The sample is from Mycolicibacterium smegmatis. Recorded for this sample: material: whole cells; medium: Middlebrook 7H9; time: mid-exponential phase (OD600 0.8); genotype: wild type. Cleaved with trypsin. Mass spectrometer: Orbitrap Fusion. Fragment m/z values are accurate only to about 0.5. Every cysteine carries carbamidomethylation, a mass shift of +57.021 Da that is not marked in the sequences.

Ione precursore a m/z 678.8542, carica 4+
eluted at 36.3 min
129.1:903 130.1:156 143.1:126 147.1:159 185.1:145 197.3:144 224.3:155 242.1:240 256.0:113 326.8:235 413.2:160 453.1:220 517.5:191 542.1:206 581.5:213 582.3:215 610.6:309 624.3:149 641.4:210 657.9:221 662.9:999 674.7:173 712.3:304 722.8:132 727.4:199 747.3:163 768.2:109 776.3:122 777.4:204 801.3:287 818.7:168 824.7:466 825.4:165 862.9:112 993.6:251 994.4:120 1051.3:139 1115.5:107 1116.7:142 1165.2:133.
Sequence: KLAAVEDPAEREALHEQLAVEHEK, very high
Modified residues: none
Chemical formula: C117H190N34O40
Calculated monoisotopic mass: 2711.3879 Da
Precursor error: -0.1 ppm
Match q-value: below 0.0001
Taxon: Mycolicibacterium smegmatis
Order not shown by the fragments: K1-L2, P8-L14, H15-Q17, V20-E21, H22-E23
Assignments: y17^3 (662.9), y1-H2O (129.1), y22^3 (824.7), y10^2 (610.6), y6 (712.3), y17^2 (993.6), b2 or b5^2 (242.1), y5 (641.4), y4 or y9^2 (542.1), y20^3 (777.4), b7 (727.4), precursor-H2O^4 (674.7), y7 (825.4), b14^2 (747.3), y3 (413.2), y1 (147.1), b2-H2O (224.3), y18^2 (1051.3), y20^2 (1165.2), y19^2 (1115.5)